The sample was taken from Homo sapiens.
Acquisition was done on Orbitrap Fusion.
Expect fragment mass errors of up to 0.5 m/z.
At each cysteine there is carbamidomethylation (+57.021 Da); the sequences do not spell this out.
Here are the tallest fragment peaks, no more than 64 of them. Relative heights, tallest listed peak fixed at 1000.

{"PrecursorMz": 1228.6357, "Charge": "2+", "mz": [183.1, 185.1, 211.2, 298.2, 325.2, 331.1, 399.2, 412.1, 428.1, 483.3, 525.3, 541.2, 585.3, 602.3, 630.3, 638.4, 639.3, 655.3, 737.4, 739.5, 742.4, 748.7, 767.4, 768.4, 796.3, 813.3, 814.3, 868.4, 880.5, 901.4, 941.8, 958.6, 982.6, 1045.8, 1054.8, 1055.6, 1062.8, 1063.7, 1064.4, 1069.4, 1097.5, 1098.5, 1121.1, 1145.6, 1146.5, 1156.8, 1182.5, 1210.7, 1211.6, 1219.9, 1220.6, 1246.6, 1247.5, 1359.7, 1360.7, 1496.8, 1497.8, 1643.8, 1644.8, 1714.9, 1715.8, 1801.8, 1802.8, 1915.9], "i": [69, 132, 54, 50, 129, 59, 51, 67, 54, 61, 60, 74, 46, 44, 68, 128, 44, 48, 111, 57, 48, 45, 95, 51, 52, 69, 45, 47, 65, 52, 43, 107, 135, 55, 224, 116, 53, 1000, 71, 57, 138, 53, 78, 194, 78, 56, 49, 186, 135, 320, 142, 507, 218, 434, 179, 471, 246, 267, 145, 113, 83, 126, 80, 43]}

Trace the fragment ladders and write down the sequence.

Precursor: m/z 1228.6357; charge: 2+; neutral mass: 2455.257 Da.

Starting from water plus a proton (19.018), the y series reads from the C-terminus:
y? 185.1: +166.1 = a gap of unknown composition
y? 298.2: +113.1 = L/I
y? 525.3: +227.1 = a gap (could be A + R, or K/Q + V, or L/I + N, in either order)
y? 638.4: +113.1 = L/I
y? 737.4: +99.0 = V
y? 868.4: +131.0 = M
y? 982.6: +114.2 = N
y? 1145.6: +163.0 = Y
y? 1246.6: +101.0 = T
y? 1359.7: +113.1 = L/I
y? 1496.8: +137.1 = H
y? 1643.8: +147.0 = F
y? 1714.9: +71.1 = A
y? 1915.9: +201.0 = a gap (could be N + S, in either order)
Difference between MH+ and the last y ion: 540.4 = a gap of unknown composition

b series, read from the N-terminus, beginning at a proton (1.007):
b? 331.1: +330.1 = a gap of unknown composition
b? 428.1: +97.0 = P
b? 541.2: +113.1 = L/I
b? 655.3: +114.1 = N
b? 742.4: +87.1 = S
b? 813.3: +70.9 = A
b? 1097.5: +284.2 = a gap (could be F + H, or H + M(+15.99), or K/Q + R, in either order)
b? 1210.7: +113.2 = L/I

Sequence with mass gaps: [330.1 Da]PLNSAFHLTYNMVL[227.1 Da]L[166.1 Da]. L stands for leucine or isoleucine, which have the same mass.

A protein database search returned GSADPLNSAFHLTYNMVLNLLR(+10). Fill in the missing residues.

Gap 330.1 -> GSAD (330.118)
Gap 227.1 -> NL (227.127)
Gap 166.1 -> R(+10) (166.109)
Calculated mass 2455.256 Da; observed 2455.257 Da.

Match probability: 99%
Marked peaks:
| m/z | ion |
|---|---|
| 1063.7 | y18^2 |
| 1246.6 | y10 |
| 1496.8 | y12 |
| 1359.7 | y11 |
| 1219.9 | precursor-18^2 |
| 1643.8 | y13 |
| 1497.8 | y12 iso1 |
| 1247.5 | y10 iso1 |
| 1145.6 | y9 |
| 1210.7 | b12 |
| 1360.7 | y11 iso1 |
| 1644.8 | y13 iso1 |
| 1220.6 | precursor-17^2 |
| 1097.5 | b11 |
| 1211.6 | b12 iso1 |
| 982.6 | y8 |
| 185.1 | y1 |
| 638.4 | y5 |
| 1801.8 | y15 or b17-17 |
| 1714.9 | y14 |
| 737.4 | y6 |
| 958.6 | y16^2 |
| 1715.8 | y14 iso1 |
| 1146.5 | y9 iso1 |
| 1121.1 | y19^2 |
| 541.2 | b6 |
| 813.3 | b9 |
| 525.3 | y4 |
| 331.1 | b4 |
| 1069.4 | a11 |
| 1156.8 | y20^2 |
| 428.1 | b5 |
| 1098.5 | b11 iso1 |
| 796.3 | b9-17 |
| 298.2 | y2 |
| 1182.5 | a12 |
| 655.3 | b7 |
| 742.4 | b8 |
| 868.4 | y7 |
| 814.3 | b9 iso1 |
| 639.3 | y5 iso1 |
| 1915.9 | y16 |